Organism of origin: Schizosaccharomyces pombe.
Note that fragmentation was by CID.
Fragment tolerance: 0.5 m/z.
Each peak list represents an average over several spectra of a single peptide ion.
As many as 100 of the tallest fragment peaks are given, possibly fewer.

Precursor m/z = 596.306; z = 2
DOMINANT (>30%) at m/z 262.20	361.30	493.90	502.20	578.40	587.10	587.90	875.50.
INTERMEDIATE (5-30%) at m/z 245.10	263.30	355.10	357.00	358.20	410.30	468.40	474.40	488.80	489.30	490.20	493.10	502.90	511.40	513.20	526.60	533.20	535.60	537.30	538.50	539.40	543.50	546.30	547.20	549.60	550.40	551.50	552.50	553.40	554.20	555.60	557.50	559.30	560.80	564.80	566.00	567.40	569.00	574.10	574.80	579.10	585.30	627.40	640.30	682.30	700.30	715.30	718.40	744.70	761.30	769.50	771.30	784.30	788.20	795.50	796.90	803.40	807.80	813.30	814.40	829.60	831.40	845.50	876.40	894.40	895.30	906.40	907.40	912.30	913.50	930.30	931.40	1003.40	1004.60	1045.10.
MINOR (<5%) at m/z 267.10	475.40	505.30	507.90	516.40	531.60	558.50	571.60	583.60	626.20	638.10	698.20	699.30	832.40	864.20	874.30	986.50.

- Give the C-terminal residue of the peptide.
  Lysine, K.

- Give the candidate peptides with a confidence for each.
  STQC(cam)QLLVDK (99%)

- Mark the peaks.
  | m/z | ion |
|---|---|
| 262.20 | y(2) |
| 361.30 | y(3) |
| 474.40 | y(4) |
| 715.30 | y(6) |
| 875.50 | y(7) |
| 502.20 | y(8)++ |
| 718.40 | b(6) |
| 831.40 | b(7) |
| 245.10 | y(2)-NH3 |
| 986.50 | y(8)-NH3 |
| 700.30 | b(6)-H2O |
| 913.50 | b(8)-NH3 |
| 475.40 | y(4) iso1 |
| 832.40 | b(7) iso1 |
| 876.40 | y(7) iso1 |